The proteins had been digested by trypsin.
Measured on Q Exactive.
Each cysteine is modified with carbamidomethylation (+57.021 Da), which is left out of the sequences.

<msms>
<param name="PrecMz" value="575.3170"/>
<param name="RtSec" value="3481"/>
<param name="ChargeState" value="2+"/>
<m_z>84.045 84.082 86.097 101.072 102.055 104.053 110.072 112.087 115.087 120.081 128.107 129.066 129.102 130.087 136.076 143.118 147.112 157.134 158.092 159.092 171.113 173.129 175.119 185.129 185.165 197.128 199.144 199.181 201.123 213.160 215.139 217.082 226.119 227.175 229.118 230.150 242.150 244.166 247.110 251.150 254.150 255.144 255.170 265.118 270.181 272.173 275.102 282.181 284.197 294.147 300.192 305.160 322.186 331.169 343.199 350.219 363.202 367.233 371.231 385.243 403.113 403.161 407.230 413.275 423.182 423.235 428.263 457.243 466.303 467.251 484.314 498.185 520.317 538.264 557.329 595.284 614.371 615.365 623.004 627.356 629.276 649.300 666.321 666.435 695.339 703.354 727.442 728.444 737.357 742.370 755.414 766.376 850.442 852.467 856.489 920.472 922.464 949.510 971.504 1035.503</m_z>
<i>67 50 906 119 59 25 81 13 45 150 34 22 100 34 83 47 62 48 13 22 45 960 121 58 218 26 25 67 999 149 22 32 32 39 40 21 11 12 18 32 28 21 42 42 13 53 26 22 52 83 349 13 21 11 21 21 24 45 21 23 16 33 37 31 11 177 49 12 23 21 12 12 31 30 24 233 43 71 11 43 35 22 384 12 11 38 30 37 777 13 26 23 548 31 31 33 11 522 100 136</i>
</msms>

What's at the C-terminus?
Arginine, written R.

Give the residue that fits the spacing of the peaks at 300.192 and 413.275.
The peaks are 113.083 apart, matching leucine or isoleucine (L/I) with residue mass 113.084.

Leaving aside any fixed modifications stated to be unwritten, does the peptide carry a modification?
None to report.

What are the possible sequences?
TVVLAAGDTFR
Assignment confidence: confident, 99%

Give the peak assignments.
175.119 [y1+], 322.186 [y2+], 423.235 [y3+], 538.264 [y4+], 595.284 [y5+], 666.321 [y6+], 737.357 [y7+], 850.442 [y8+], 949.510 [y9+], 201.123 [b2+], 300.192 [b3+], 413.275 [b4+], 484.314 [b5+], 158.092 [y1-NH3+], 305.160 [y2-NH3+], 649.300 [y6-NH3+], 282.181 [b3-H2O+], 466.303 [b5-H2O+], 173.129 [a2+], 101.072 [internal AG-CO], 129.066 [internal AG], 157.134 [internal LA-CO], 185.129 [internal LA], 185.165 [internal VL-CO], 199.144 [internal VV], 213.160 [internal VL], 217.082 [internal DT], 284.197 [internal VLA], 86.097 [immonium L/I], 112.087 [immonium R-NH3], 120.081 [immonium F]
Further peaks fit a co-eluting peptide: IDGDDLLIM(+15.99)K, charge 2, m/z 574.80; its peaks: 147.112 [y1+], 229.118 [b2+], 294.147 [y2+], 407.230 [y3+], 520.317 [y4+], 629.276 [b6+], 920.472 [y8+], 1035.503 [y9+]